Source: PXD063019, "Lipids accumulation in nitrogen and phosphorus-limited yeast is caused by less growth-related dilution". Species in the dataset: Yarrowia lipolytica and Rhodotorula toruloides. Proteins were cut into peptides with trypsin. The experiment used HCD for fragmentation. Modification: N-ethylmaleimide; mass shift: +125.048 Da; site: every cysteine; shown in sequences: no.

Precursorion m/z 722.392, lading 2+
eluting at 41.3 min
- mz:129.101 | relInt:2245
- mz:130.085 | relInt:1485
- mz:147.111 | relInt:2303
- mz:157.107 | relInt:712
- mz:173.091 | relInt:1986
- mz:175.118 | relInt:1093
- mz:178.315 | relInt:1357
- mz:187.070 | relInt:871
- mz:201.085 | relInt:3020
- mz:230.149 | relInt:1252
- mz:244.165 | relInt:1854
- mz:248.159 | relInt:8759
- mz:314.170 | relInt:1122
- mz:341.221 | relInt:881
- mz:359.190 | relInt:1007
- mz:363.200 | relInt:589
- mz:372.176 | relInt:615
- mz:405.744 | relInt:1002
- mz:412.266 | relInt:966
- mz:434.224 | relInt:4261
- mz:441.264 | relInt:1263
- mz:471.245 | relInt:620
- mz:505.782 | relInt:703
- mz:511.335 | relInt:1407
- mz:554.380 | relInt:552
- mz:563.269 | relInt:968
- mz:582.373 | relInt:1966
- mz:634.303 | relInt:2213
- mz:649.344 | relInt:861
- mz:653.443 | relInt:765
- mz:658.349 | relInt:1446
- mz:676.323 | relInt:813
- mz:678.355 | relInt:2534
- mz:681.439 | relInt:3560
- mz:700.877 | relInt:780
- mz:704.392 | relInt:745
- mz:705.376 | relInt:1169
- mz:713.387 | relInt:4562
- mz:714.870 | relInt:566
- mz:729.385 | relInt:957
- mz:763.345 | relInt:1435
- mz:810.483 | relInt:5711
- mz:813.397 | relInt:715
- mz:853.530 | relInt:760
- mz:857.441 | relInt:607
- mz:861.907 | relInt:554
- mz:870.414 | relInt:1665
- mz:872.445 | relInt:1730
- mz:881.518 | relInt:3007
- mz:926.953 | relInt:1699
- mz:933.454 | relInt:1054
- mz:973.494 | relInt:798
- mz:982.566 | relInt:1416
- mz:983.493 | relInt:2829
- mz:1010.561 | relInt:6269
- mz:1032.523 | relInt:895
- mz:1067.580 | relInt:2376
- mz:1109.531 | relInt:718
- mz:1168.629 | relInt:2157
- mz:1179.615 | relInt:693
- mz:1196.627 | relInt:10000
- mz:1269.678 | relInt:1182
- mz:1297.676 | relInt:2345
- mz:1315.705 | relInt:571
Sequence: RAAIVAVEAEGETK (firm)
Calculated monoisotopic mass: 1442.7729 Da; Share of listed intensity explained: 75%; Cleavages seen: 10 of 13; Measured neutral mass: 1442.769 Da
Ion assignments:
- b(12), 1196.627
- y(2), 248.159
- b(10), 1010.561
- b(8), 810.483
- precursor-H2O 2+, 713.387
- y(4), 434.224
- b(7), 681.439
- internal EA, 201.085
- b(9), 881.518
- b(11), 1067.580
- b(13), 1297.676
- y(1), 147.111
- y(1)-H2O, 129.101
- y(6), 634.303
- a(12), 1168.629
- internal EA-CO, 173.091
- b(6), 582.373
- y(1)-NH3, 130.085
- y(7), 763.345
- a(10), 982.566
- b(5), 511.335
- b(9) 2+, 441.264
- y(2)-H2O, 230.149
- y(13)-H2O, 1269.678
- y(9), 933.454
- y(3)-H2O, 359.190
- b(8) 2+, 405.744
- y(5), 563.269
- b(4), 412.266
- y(10), 1032.523
- b(7) 2+, 341.221
- internal EG, 187.070
- b(13) 2+, 649.344
- a(7), 653.443
- b(10) 2+, 505.782
- b(12)-NH3, 1179.615
- a(6), 554.380